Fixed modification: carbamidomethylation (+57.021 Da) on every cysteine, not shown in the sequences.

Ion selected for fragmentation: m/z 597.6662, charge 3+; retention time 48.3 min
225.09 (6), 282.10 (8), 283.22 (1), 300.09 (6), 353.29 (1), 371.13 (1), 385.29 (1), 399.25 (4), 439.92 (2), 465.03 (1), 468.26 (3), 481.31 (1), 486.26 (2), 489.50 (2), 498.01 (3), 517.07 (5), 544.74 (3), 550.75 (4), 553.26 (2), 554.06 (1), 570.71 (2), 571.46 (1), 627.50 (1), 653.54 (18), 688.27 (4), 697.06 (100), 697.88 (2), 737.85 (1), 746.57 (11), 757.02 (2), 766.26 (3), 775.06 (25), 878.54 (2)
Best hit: (fo)-LTGVSISQVNHNKPLR (highly likely, 85%); other (less likely, 15%)
PTMs: formylation on the N-terminus | Calculated monoisotopic mass: 1789.9799 Da | Error: -1.7 ppm | Stretches of unproven order: I6-S7, Q8-R16
Fragment matches:
697.06 y12++
775.06 y14++
653.54 y11++
746.57 y13++
282.10 b3-H2O
300.09 b3
225.09 b2-H2O
517.07 y14+++
550.75 y15+++
399.25 b4
468.26 b5-H2O
498.01 y13+++
553.26 y9++
486.26 b5

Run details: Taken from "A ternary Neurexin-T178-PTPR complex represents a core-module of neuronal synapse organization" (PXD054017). Species in the dataset: Mus musculus and Rattus norvegicus. Sample details: material: brain membrane fraction; treatment: affinity purification with anti-TAFA2; method: Orbitrap Elite, CID top10. The protease here was trypsin. Frag. method: CID. Expect fragment mass errors of up to 0.5 m/z.